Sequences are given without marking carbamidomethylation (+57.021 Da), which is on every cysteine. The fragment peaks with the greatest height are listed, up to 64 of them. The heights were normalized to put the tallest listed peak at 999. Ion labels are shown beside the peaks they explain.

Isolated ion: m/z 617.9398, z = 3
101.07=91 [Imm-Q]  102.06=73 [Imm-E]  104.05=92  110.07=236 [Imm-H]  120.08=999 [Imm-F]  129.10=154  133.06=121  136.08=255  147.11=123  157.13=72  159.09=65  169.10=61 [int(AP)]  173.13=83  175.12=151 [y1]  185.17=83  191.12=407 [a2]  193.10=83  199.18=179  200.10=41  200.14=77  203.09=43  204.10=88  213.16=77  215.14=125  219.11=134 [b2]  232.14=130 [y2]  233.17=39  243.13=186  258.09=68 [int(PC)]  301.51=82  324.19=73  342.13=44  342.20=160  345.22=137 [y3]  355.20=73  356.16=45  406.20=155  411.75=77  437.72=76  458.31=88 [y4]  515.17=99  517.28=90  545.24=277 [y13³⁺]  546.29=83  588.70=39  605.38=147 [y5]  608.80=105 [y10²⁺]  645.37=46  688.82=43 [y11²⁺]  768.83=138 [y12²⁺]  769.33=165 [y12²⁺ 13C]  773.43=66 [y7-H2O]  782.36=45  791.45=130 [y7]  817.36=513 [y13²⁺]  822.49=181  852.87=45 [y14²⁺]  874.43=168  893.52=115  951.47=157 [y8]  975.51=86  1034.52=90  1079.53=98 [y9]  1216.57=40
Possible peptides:
1. FAPCCHQCGEFIIGR - 0.99
Mods: only the fixed ones
Theoretical neutral mass: 1850.8015 Da
Explained intensity: 54%
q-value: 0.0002
Residues whose order the peaks leave open: G9-E10

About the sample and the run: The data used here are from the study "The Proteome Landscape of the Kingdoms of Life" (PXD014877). Conditions of this sample: organism: Gallus gallus; fraction: high-pH fraction 7. Proteins were subjected to digestion with trypsin. Peptides were fragmented with HCD and the spectra were recorded on Q Exactive.